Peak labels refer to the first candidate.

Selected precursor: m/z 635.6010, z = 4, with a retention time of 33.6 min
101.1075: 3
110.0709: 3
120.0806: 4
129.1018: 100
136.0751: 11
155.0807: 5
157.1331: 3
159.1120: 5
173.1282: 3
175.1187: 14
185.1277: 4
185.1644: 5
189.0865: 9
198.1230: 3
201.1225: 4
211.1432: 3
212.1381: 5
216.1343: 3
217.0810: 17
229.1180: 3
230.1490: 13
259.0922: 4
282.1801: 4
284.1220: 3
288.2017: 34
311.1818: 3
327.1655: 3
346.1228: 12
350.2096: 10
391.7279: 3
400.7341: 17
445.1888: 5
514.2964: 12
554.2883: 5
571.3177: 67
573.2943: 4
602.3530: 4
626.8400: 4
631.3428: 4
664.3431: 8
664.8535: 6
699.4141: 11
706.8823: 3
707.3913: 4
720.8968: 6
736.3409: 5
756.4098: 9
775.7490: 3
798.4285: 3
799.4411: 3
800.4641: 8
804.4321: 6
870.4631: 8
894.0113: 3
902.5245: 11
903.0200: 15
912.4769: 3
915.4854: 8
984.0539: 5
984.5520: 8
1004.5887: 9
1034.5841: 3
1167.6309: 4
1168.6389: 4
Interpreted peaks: 175.12 [y1 +R]; 288.20 [y2 +I]; 514.30 [y4 +PE]; 571.32 [y5 +G]; 699.41 [y6 +K]; 350.21 [y6²⁺]; 800.46 [y7 +T]; 400.73 [y7²⁺]; 915.49 [y8 +D]; 902.52 [y17²⁺]; 984.05 [y18²⁺ +Y]; 804.43 [y22³⁺]; 216.13 [b2 +KS]; 573.29 [b5 +EEV]; 736.34 [b6 +Y]; 664.34 [b12²⁺]; 720.90 [b13²⁺ +I]; 756.41 [b14²⁺ +A]; 870.46 [b16²⁺ +LD]; 554.29 [y5-NH3]; 391.73 [y7-H2O²⁺]; 894.01 [y17-NH3²⁺]; 198.12 [b2-H2O]; 327.17 [b3-H2O]; 912.48 [b17-NH3²⁺]; 101.11 [a1]; 631.34 [parent-NH3⁴⁺]; 155.08 [internal PG]; 157.13 [internal LA-CO]; 185.13 [internal LA]; 189.09 [internal SE-CO]; 201.12 [internal EV-CO]; 211.14 [internal PL]; 212.14 [internal TK-H2O]; 217.08 [internal SE]; 229.12 [internal EV]; 230.15 [internal TK]; 259.09 [internal EE]; 282.18 [internal PLA]; 284.12 [internal GPE]; 311.18 [internal PGR]; 346.12 [internal SEE]; 445.19 [internal SEEV]; 136.08 [imm(Y)]; 903.02 [y17²⁺ M+1]; 984.55 [y18²⁺ M+1]
Peptide call: KSEEVYPGRPLAIALDTKGPEIR
Estimated confidence: very strong
PTMs: none | Elemental formula: C113H187N31O35 | Calculated mass: 2538.3806 Da | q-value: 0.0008 | Neutral mass: 2538.375 Da

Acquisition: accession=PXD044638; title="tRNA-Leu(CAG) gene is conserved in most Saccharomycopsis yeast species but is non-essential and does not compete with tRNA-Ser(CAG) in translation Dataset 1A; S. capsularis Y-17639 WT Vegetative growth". organism=Saccharomycopsis capsularis. Sample conditions: strain: NRRL Y-17639; genotype: wild type; material: cells; medium: YPD agar; time: vegetative growth, 3 days. For digestion, trypsin was used. The spectra come from Q Exactive, and fragmentation was by HCD.